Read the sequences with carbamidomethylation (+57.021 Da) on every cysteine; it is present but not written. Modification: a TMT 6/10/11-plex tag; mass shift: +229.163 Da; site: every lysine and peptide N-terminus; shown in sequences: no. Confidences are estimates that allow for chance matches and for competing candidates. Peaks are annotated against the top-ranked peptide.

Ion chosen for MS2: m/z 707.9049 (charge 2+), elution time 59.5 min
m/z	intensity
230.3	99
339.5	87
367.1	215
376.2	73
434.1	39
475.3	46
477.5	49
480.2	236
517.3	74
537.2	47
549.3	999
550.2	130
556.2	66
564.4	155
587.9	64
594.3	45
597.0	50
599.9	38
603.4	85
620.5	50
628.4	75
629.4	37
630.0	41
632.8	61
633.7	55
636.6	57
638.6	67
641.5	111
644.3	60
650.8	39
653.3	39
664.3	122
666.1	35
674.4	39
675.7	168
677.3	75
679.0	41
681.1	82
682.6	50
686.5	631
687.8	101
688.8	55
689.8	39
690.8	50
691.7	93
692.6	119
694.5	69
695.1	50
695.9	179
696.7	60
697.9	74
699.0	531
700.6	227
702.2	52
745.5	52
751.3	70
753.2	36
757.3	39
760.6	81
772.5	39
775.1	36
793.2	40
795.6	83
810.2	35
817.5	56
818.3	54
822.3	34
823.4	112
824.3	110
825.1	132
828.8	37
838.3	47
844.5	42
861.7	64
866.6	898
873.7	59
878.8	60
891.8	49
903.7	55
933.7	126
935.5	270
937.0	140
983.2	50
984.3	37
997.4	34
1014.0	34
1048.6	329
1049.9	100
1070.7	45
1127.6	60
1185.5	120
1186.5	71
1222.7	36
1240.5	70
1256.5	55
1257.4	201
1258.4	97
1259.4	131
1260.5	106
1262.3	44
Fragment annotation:
ion	m/z
b1	367.1
b2	480.2
b3	537.2
y5	549.3
y5+i	550.2
b9^2	564.4
y6	664.3
parent-H2O^2	699.0
b5	751.3
b6	866.6
y9	935.5
y10	1048.6
b8	1070.7
b9	1127.6
b10-H2O	1222.7
b10	1240.5
Call: HLGTLN(deam)FGGIR, 99%
Mods: deamidation on N6
Formula: C61[13C]4H104N17[15N]O17
Calculated monoisotopic mass: 1413.7931 Da
Share of listed intensity explained: 39%
Precursor neutral mass: 1413.795 Da
Order not shown by the fragments: T4-L5, F7-G8

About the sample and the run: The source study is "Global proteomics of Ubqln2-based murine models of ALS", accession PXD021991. The study's record names Homo sapiens and Mus musculus. The sample: material: hippocampus; tmt channels: Ubqln2 knockout and wild type littermates mixed; method: TMT10-plex SPS-MS3, Orbitrap Fusion; fraction: 1. Digestion of the proteins employed trypsin. How were the ions fragmented? By CID. Fragment m/z values are accurate only to about 0.5.